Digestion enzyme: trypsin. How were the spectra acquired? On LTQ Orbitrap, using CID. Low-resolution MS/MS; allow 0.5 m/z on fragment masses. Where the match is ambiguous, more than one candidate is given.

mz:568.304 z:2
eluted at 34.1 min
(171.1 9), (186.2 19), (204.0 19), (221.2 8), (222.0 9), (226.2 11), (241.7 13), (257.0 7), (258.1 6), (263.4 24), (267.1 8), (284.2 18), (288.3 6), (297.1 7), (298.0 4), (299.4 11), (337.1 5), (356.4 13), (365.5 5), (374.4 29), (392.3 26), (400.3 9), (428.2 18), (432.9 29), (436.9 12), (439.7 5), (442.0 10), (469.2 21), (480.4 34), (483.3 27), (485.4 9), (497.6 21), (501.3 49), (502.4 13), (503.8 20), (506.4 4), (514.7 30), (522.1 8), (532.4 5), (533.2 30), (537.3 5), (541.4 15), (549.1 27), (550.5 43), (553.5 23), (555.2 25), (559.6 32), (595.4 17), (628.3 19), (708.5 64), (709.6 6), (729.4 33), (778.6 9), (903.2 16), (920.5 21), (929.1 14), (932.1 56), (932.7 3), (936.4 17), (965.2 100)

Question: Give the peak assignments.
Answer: y2 +GK = 204.0; y4 +YL = 480.4; y5 +D = 595.4; y6 +L = 708.5; y9 +AGE = 965.2; y9++ = 483.3; b2 +GI = 171.1; b5 +AGE = 428.2; y2-H2O = 186.2; precursor-H2O++ = 559.6; y6 13C = 709.6

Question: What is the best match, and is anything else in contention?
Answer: GIAGELDYLGK, 0.99

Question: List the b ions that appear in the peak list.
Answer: b2 and b5.

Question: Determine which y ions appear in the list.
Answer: y2, y4, y5, y6 and y9.

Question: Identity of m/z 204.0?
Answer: At m/z 204.0 the ion is y2, which denotes the last 2 residues (GK), charge 1+.